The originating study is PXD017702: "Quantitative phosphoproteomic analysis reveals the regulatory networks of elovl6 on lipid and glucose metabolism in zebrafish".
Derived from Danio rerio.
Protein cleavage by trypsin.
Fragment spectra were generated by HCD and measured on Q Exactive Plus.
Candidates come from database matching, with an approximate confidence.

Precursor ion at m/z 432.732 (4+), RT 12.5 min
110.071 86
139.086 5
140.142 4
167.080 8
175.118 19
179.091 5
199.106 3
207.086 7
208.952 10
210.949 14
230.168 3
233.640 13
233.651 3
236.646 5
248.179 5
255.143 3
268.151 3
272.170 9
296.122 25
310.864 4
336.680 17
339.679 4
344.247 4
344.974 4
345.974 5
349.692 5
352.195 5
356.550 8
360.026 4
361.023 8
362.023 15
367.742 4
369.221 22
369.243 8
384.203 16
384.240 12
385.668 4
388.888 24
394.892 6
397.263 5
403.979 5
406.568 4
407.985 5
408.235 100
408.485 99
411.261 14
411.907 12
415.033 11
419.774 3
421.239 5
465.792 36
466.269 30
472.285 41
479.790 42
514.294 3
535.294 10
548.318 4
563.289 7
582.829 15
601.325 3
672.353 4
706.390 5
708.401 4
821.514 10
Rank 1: [TMT6plex]-RPPLQHHS[Phospho]PPPR
Certainty: secure, 99%
Next best: none
Formula: C71[13C]4H120N24[15N]O20P; Calculated mass: 1726.8984 Da; Intensity explained: 58%; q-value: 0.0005; Protein's organism: Danio rerio; Measured neutral mass: 1726.899 Da
Peaks accounted for: imm H = 110.071, y1 = 175.118, cleaved tag = 230.168, y4++ = 233.640, b2-NH3++ = 233.651, y2-NH3 = 255.143, y5-H3PO4++ = 268.151, y2 = 272.170, y6-H3PO4++ = 336.680, y3-NH3 = 352.195, y3 = 369.221, y6++ = 385.668, parent-H3PO4++++ = 408.235, parent-H3PO4++++ isotope = 408.485, b5++ = 411.261, y4 = 466.269, b6++ = 479.790, y5-H3PO4 = 535.294, b7++ = 548.318, b8-H3PO4++ = 582.829, y6-H3PO4 = 672.353, b5 = 821.514